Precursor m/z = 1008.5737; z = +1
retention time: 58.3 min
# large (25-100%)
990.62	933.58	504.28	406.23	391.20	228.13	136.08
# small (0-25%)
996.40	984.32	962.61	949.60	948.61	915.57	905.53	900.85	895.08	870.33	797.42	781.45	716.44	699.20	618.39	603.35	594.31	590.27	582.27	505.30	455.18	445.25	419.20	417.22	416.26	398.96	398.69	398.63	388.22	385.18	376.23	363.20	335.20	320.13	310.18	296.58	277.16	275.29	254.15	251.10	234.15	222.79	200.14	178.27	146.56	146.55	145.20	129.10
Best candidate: NLYLVATSK (near certain, 99%)
Modifications: none | Monoisotopic mass: 1007.5651 Da | Bond coverage: 6 of 8 | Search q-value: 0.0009 | Order taken from the database: N1-L2, S8-K9
Fragment assignments: {"234.15": "y2 +SK", "335.20": "y3 +T", "406.23": "y4 +A", "505.30": "y5 +V", "618.39": "y6 +L", "781.45": "y7 +Y", "228.13": "b2 +NL", "391.20": "b3 +Y", "504.28": "b4 +L", "603.35": "b5 +V", "129.10": "y1-H2O", "388.22": "y4-H2O", "200.14": "a2", "363.20": "a3", "277.16": "internal LY", "376.23": "internal YLV", "136.08": "Y immonium"}

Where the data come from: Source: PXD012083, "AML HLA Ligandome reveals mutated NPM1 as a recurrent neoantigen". The sample was sourced from Homo sapiens. Sample details: clinical group: acute myeloid leukemia; extract: HLA-bound peptides (immunoprecipitation). Peptides analyzed as is, no protease digest. The data were collected using HCD fragmentation.